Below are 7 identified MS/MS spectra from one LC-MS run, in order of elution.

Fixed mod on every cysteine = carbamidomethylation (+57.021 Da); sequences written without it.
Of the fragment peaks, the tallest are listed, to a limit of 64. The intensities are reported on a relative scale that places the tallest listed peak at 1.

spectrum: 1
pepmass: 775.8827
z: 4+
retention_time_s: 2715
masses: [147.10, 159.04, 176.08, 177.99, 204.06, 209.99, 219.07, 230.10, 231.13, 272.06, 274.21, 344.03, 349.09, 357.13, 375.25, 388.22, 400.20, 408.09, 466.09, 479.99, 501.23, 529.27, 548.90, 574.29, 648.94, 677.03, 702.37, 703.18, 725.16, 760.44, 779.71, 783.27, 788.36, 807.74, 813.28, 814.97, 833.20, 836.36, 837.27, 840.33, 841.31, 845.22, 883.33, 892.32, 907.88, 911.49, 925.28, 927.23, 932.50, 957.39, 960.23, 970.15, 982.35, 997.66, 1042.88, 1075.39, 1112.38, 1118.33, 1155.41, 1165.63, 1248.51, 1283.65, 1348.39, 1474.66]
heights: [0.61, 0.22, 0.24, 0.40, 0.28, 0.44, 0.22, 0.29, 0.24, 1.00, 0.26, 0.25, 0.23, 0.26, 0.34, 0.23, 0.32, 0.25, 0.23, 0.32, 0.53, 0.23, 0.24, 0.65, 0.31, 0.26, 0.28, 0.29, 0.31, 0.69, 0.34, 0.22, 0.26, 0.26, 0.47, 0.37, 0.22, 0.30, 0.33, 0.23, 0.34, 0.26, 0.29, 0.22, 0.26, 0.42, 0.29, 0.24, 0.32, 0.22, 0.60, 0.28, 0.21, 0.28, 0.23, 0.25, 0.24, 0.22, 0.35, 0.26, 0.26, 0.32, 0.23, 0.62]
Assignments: 147.10 y1, 159.04 immonium W, 272.06 b3, 357.13 y3-H2O, 375.25 y3, 574.29 y5, 760.44 y6, 788.36 y14++, 845.22 y15++, 960.23 y17++, 982.35 b9, 1075.39 y9, 1165.63 b11-NH3, 1283.65 b12, 1474.66 y13
Ranking:
* GDVAFVKHQTVTQNTNGNNDEAWAKDLK: 0.90

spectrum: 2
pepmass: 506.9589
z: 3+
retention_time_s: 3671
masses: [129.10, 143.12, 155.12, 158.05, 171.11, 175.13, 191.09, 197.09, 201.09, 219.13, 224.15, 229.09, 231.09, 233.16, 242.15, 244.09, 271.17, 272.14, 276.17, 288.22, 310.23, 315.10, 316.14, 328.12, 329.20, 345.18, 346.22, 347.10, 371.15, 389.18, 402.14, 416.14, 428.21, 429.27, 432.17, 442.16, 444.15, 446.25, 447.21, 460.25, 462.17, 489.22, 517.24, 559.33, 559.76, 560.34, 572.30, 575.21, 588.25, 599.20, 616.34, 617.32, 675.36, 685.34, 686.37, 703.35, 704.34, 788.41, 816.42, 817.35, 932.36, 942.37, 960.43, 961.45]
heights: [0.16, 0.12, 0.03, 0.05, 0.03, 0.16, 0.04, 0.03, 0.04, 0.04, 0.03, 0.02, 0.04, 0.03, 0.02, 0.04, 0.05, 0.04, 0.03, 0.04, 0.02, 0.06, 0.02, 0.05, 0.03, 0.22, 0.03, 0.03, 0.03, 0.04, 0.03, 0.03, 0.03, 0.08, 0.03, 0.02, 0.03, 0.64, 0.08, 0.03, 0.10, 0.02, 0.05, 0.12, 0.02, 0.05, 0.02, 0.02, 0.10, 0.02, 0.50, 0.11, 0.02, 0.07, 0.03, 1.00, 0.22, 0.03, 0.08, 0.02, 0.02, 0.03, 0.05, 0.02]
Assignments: 158.05 y1-NH3, 175.13 y1, 242.15 b2, 288.22 y2, 328.12 y3-NH3, 345.18 y3, 389.18 b3, 428.21 y4-H2O, 429.27 y4-NH3, 446.25 y4, 447.21 y4 isotope, 460.25 b4, 517.24 b5, 559.33 y5, 588.25 b6 or b12++, 616.34 y6, 617.32 y6 isotope, 703.35 y7 or b7, 816.42 y8 or b8, 960.43 b10, 961.45 b10 isotope
Ranking:
* KIFAGADLSGITGIR: 0.99

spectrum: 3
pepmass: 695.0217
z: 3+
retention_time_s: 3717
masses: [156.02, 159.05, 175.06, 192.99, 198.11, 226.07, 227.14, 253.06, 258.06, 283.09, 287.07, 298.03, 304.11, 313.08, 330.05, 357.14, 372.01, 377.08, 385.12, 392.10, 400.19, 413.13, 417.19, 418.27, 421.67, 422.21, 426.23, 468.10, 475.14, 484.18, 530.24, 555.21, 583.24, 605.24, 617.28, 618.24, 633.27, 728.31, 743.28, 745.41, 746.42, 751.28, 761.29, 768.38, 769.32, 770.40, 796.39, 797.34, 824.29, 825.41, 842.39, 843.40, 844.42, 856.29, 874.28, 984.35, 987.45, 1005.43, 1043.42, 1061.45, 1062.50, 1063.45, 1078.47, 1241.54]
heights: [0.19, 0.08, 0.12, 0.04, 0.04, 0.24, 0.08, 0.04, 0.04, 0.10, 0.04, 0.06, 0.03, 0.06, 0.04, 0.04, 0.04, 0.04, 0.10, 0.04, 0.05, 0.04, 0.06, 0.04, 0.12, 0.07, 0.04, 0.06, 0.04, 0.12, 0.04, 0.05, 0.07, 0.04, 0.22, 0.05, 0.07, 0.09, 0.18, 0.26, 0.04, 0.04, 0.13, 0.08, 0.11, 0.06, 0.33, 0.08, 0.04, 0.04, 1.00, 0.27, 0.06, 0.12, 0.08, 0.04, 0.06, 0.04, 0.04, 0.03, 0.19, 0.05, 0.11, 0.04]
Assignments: 175.06 y1, 287.07 y2-NH3, 304.11 y2, 357.14 b3, 400.19 y3-NH3, 417.19 y3, 421.67 y7++, 468.10 b4-H2O, 530.24 y4, 605.24 a5, 617.28 y5, 618.24 y5 isotope, 633.27 b5, 728.31 y6-NH3, 745.41 y6, 746.42 y6 isotope, 796.39 b6, 797.34 b6 isotope, 842.39 y7, 843.40 y7 isotope, 987.45 y8-H2O, 1005.43 y8, 1061.45 b9-NH3, 1062.50 y9, 1063.45 y9 isotope, 1078.47 b9, 1241.54 b10
Ranking:
* KLDEFYPQGYPQSLIER: 0.99

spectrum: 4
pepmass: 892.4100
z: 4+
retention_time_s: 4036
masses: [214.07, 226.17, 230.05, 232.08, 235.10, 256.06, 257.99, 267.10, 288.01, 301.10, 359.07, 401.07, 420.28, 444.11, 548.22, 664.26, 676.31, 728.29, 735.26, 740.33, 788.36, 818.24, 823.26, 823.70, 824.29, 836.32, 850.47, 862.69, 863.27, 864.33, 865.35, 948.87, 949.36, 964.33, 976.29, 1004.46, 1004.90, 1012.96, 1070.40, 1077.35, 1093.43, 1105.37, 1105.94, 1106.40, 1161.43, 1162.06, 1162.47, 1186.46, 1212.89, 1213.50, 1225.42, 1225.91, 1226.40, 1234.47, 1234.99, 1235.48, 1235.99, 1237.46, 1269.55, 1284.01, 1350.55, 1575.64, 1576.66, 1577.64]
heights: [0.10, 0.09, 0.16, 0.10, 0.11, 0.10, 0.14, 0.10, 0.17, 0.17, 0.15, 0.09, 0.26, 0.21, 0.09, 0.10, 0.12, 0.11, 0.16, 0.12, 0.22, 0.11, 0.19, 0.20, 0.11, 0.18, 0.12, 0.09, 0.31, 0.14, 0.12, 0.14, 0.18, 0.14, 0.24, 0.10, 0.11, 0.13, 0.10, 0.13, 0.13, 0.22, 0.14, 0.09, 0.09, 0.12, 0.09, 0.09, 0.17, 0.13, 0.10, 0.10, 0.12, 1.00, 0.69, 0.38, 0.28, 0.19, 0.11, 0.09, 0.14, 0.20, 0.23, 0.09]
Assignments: 214.07 b3, 301.10 b4, 420.28 y4, 548.22 y5, 664.26 b7-H2O, 676.31 y7, 735.26 b8-H2O, 788.36 y14++, 836.32 y8, 948.87 y17++, 949.36 y9, 1012.96 y18++, 1070.40 y19++, 1077.35 y10, 1105.94 y20++, 1186.46 y21++, 1234.47 y22++, 1237.46 y11, 1284.01 y23++, 1350.55 y12, 1575.64 y14, 1576.66 y14 isotope
Ranking:
* AAASFFSASCVPCADQSSFPKLCQLCAGKGTDK: 0.99

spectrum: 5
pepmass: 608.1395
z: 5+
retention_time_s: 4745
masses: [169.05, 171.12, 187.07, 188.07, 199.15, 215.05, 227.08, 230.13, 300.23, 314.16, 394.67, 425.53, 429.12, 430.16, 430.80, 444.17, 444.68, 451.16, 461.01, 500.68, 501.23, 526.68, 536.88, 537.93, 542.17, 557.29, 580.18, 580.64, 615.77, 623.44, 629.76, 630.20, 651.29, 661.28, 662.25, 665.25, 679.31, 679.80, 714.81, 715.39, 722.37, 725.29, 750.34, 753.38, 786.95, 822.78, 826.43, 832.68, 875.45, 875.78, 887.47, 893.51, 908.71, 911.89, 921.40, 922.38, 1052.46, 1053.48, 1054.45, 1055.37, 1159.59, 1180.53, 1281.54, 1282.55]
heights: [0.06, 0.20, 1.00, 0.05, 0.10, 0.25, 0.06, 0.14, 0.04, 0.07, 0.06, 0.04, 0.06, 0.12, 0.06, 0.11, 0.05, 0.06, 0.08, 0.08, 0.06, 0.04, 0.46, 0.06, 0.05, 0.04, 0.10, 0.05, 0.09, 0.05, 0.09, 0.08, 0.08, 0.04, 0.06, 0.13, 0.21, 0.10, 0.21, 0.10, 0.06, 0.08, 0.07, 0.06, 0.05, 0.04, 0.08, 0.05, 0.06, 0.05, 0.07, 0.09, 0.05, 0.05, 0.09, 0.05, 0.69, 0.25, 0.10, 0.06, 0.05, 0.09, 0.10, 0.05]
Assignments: 187.07 a2, 215.05 b2, 300.23 y3, 314.16 b3, 526.68 y9++, 557.29 y5, 826.43 y7, 911.89 y16++, 1052.46 y9, 1053.48 y9 isotope, 1180.53 y10, 1281.54 y11, 1282.55 y11 isotope
Ranking:
* DVVVGQRPLHLLEDAITKPELRPCPAL: 0.90

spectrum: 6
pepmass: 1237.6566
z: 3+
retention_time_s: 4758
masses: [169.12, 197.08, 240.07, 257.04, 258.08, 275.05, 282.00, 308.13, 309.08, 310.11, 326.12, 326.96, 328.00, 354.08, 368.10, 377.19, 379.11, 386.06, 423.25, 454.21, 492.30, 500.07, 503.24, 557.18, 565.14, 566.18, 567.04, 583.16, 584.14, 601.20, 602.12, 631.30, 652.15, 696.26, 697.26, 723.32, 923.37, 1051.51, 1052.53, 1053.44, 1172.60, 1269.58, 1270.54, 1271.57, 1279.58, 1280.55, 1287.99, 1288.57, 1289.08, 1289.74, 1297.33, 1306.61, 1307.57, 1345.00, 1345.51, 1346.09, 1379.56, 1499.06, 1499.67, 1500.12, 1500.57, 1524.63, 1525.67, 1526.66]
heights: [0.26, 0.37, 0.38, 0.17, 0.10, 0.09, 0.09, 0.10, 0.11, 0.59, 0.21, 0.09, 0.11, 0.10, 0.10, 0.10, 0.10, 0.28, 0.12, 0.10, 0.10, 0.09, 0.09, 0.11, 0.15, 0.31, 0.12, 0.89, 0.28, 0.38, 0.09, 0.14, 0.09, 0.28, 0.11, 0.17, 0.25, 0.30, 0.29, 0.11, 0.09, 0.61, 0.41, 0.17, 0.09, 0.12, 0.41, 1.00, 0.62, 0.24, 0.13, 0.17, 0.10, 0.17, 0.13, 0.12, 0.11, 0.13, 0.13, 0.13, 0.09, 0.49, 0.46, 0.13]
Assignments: 240.07 b2-H2O, 368.10 b3-H2O, 386.06 b3, 500.07 b4, 503.24 y4, 583.16 b5-H2O, 584.14 b5-H2O isotope, 601.20 b5, 602.12 b5 isotope, 631.30 y5, 696.26 b6-H2O, 1172.60 y10, 1269.58 y11, 1270.54 y11 isotope, 1288.57 y24++, 1345.00 y25++, 1499.67 y28++, 1524.63 y14, 1525.67 y14 isotope
Ranking:
* [Acetyl]-SQQNTLPVILPPALSQESLKPASPPTNTQQEQVK: 0.90

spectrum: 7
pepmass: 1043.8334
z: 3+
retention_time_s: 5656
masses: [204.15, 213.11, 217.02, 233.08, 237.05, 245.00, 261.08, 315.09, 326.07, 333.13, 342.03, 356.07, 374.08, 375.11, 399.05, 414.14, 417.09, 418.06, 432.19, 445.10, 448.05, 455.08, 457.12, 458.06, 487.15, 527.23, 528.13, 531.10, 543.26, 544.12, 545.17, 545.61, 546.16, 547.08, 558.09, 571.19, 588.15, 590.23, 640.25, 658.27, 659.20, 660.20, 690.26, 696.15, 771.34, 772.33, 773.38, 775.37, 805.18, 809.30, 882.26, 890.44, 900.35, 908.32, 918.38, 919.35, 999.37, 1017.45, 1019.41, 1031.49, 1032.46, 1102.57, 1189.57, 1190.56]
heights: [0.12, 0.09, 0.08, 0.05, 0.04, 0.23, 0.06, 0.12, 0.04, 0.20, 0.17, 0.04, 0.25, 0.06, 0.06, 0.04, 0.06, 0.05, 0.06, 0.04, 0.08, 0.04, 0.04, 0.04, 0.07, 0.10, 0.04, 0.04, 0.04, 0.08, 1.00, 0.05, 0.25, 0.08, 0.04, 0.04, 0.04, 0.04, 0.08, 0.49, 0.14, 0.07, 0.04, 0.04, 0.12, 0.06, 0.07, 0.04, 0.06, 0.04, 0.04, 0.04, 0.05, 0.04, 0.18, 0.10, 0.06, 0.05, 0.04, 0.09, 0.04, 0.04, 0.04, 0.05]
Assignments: 204.15 y2, 217.02 a2, 245.00 b2, 315.09 y3-H2O, 333.13 y3, 356.07 b3-H2O, 374.08 b3, 375.11 b3 isotope, 448.05 y4, 487.15 b4, 527.23 y5-H2O, 544.12 b5, 545.17 y5, 640.25 y6-H2O, 658.27 y6, 659.20 y6 isotope, 771.34 y7, 772.33 y7 isotope, 805.18 b7, 918.38 y8, 919.35 y8 isotope, 999.37 b9-H2O, 1017.45 b9, 1031.49 y9, 1032.46 y9 isotope, 1102.57 y10, 1189.57 y11
Ranking:
* DEELGCTLVELTYTSNDSALFILPDEGK: 0.99

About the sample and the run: enzyme=trypsin. Acquired with HCD fragmentation. The fragment scans are low resolution (about ±0.5 m/z).